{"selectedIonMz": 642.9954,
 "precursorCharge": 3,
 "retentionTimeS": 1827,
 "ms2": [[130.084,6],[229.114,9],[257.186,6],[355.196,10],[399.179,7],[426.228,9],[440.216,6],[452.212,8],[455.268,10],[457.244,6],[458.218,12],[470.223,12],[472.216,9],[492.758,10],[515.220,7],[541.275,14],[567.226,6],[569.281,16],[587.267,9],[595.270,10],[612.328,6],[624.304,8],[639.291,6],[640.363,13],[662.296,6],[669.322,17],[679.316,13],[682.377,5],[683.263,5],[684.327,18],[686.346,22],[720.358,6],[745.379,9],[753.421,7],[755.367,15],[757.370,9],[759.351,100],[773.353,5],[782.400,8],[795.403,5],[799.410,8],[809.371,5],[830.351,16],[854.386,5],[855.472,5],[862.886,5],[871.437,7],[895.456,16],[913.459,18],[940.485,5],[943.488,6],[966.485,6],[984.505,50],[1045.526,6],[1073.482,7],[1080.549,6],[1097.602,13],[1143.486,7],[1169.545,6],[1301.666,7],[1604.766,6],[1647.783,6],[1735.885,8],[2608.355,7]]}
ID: INTEEVINAIAPEKDVDG, 99%
PTMs: none; Molecular formula: C82H135N21O32; Share of listed intensity explained: 48%; Cleavages seen: 9 of 17; Source protein: C-1-tetrahydrofolate synthase, cytoplasmic (MTHFD1, P11586)
Fragment matches: y6 = 662.296, y7 = 759.351, y9 = 943.488, b4 = 458.218, b5 = 587.267, b6 = 686.346, b7 = 799.410, b8 = 913.459, b9 = 984.505, b10 = 1097.602, y12-H2O++ = 612.328, b4-H2O = 440.216, b6-NH3 = 669.322, b7-NH3 = 782.400, b8-H2O = 895.456, b9-H2O = 966.485, b10-NH3 = 1080.549, internal-PEK = 355.196, internal-PEKD = 470.223

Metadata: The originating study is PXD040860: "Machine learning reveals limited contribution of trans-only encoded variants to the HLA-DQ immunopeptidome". Origin (species): Homo sapiens. Conditions of this sample: run type: fraction series; strain: IHW09031; material: HLA-homozygous B lymphoblastoid cells; medium: RPMI with 15% fetal bovine serum and sodium pyruvate; extract: HLA-DQ-bound peptides (SPVL3 antibody affinity eluate); fraction: RP-HPLC fraction 23. The spectra come from peptides that were not subjected to protease digestion. The spectra were recorded on TripleTOF 5600.